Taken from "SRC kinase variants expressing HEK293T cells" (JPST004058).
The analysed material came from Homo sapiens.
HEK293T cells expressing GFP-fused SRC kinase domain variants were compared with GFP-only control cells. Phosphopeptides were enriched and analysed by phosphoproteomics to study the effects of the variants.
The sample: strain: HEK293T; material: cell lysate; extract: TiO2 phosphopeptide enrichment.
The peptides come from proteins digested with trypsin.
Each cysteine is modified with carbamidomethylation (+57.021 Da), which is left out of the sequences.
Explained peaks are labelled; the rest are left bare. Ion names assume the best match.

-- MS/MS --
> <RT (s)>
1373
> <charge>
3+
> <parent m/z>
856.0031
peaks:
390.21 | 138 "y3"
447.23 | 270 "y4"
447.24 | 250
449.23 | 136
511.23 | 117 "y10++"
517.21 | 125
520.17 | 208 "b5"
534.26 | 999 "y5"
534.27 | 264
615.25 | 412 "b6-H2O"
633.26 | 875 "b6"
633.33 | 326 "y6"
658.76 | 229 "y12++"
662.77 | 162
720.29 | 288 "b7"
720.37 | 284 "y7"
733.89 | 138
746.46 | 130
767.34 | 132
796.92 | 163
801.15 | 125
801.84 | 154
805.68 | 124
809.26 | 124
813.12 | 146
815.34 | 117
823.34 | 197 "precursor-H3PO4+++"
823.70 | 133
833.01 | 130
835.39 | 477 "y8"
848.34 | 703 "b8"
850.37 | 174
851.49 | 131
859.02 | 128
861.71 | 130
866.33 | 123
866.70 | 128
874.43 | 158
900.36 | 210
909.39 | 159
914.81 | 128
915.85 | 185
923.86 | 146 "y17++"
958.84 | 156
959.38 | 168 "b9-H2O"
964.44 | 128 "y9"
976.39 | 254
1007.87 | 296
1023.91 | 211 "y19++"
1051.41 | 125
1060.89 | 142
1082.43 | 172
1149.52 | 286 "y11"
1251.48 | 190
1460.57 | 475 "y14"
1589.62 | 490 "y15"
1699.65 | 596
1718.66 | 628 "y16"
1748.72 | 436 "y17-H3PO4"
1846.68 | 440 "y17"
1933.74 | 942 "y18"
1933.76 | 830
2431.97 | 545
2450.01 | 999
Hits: {"GTMDDISQEEGSS(ph)QGEDSVSGSQR": 0.75, "GTMDDISQEEGS(ph)SQGEDSVSGSQR": 0.20}
Positional isomers that this scan does not fully resolve.
Source protein: Structural maintenance of chromosomes protein 1A (SMC1A, Q14683) | Location: 945-968